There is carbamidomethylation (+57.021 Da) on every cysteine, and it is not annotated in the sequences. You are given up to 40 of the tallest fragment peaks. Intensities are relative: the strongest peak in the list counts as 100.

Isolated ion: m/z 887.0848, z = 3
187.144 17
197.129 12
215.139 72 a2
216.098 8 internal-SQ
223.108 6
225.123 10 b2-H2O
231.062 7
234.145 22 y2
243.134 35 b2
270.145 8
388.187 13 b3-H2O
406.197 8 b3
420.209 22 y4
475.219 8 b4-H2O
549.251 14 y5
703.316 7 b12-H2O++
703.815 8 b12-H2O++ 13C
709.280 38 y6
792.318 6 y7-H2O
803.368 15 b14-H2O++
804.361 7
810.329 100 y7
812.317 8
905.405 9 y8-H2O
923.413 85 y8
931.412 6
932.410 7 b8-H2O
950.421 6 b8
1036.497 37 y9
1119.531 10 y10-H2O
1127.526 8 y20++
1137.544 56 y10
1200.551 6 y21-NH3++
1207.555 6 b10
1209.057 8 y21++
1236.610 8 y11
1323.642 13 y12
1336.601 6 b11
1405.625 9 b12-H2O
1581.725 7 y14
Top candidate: ELYSQSNQKEESVTLLTCEGESK - confident, 99%
Modified residues: only the fixed ones
Molecular formula: C110H179N29O45S
Calculated mass: 2658.2331 Da
Precursor mass error: -0.2 ppm
Bond coverage: 15 of 22
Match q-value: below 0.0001
Protein's organism: Entamoeba histolytica
Precursor neutral mass: 2658.233 Da

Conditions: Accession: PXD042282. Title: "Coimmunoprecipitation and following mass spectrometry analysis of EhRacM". The origin of the sample is Entamoeba histolytica HM-1:IMSS. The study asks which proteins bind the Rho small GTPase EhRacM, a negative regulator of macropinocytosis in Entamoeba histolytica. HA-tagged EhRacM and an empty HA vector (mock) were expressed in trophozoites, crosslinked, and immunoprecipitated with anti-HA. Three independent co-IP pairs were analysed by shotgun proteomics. Experimental condition: strain: HM-1:IMSS; material: trophozoites; genotype: HA-EhRacM overexpression; treatment: DSP crosslinking; medium: BIS medium; extract: anti-HA co-immunoprecipitation eluate. Proteins were proteolysed with trypsin. The peptides were measured on Orbitrap Fusion Lumos.